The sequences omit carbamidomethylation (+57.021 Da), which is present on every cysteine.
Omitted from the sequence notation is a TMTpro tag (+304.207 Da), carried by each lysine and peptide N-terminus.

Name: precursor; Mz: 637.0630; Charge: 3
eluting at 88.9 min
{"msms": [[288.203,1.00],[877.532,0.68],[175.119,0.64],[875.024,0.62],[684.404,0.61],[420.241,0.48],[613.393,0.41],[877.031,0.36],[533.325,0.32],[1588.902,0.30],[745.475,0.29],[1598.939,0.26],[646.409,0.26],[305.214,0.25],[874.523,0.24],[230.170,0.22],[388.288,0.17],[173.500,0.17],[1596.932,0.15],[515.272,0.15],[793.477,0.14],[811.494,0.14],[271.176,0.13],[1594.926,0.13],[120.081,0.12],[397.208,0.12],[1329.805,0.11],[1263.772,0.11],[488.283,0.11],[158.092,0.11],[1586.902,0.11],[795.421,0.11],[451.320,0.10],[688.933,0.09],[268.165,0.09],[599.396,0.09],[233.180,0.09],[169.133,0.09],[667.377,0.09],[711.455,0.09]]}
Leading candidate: DLLFKPVAELR - confident
Chemical formula: C77[13C]14H151N17[15N]4O22
Share of listed intensity explained: 57%
Bonds covered: 8 of 10
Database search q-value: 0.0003
Taxon: Rattus norvegicus
Measured neutral mass: 1908.167 Da
Residues whose order the peaks leave open: P6-V7, A8-E9
Ions assigned: 120.081 is imm(F), 158.092 is y1-NH3+, 175.119 is y1+, 268.165 is int. PVA, 271.176 is y2-NH3+, 288.203 is y2+, 305.214 is cleaved tag, 397.208 is int. PVAE, 420.241 is b1+, 488.283 is y4+, 533.325 is b2+, 613.393 is b5++, 646.409 is b3+, 667.377 is y6-NH3+, 684.404 is y6+, 688.933 is y9++, 711.455 is b7++, 745.475 is y10++, 793.477 is b4+, 811.494 is b9++, 1263.772 is y8+

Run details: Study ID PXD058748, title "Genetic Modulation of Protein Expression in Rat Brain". Taxon: Rattus norvegicus. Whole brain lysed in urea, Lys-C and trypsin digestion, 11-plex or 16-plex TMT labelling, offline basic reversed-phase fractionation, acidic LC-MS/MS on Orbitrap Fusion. Sample conditions: material: whole brain. Protein cleavage by trypsin. These are HCD spectra acquired on Orbitrap Fusion.